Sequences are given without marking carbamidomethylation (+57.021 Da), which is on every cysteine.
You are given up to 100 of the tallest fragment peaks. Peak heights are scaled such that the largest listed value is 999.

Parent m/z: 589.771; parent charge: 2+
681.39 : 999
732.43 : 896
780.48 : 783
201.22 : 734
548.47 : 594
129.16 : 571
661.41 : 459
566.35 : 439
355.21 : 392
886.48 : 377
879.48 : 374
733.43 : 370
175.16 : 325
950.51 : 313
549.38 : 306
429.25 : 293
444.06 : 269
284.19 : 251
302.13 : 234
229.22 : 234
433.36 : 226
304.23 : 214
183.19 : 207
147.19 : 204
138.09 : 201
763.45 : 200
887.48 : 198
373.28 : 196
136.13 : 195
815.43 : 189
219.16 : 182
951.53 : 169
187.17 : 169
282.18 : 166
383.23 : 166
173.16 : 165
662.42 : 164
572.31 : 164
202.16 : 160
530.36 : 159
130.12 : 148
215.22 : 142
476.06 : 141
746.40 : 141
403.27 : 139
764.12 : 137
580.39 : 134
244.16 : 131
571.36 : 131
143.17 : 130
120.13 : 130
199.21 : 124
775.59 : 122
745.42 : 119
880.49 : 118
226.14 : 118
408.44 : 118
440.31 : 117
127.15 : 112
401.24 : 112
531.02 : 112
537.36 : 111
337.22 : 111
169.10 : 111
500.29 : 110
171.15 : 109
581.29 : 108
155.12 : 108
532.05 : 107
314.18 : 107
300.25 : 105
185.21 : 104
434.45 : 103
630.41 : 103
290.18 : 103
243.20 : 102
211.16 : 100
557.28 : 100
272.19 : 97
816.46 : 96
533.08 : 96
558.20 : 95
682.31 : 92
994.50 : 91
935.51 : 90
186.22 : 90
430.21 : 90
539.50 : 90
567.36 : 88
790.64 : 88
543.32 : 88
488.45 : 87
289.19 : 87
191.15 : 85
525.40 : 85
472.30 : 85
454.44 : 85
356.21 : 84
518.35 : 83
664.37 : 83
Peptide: EVAM(+15.99)ALDEER
P(correct): 99%
Alternative assignments: none in contention
Modified residues: oxidation on M4; Molecular formula: C47H79N13O20S; Calculated mass: 1177.5285 Da; Share of listed intensity explained: 33%; Backbone bonds with an ion: 8 of 9; From protein: Gelsolin-like domain-containing protein (A0A913WVK9); Neutral mass: 1177.527 Da
Peak assignments: 175.16 y(1), 201.22 a(2), 211.16 b(2)-H2O, 229.22 b(2), 272.19 a(3), 282.18 b(3)-H2O, 300.25 b(3), 304.23 y(2), 429.25 b(4)-H2O, 430.21 b(4)-H2O M+1, 433.36 y(3), 500.29 b(5)-H2O, 518.35 b(5), 548.47 y(4), 661.41 y(5), 662.42 y(5) M+1, 732.43 y(6), 733.43 y(6) M+1, 746.40 b(7), 879.48 y(7), 880.49 y(7) M+1, 950.51 y(8), 951.53 y(8) M+1

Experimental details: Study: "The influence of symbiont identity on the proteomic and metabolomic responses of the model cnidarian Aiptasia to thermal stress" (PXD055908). Material from Exaiptasia diaphana was analysed. Sample conditions: material: host tissue fraction (symbionts removed). The peptides come from proteins digested with trypsin. Peptides were fragmented with HCD and the spectra were recorded on Orbitrap Fusion Lumos. Fragment masses are of low resolution, good to about 0.5 m/z.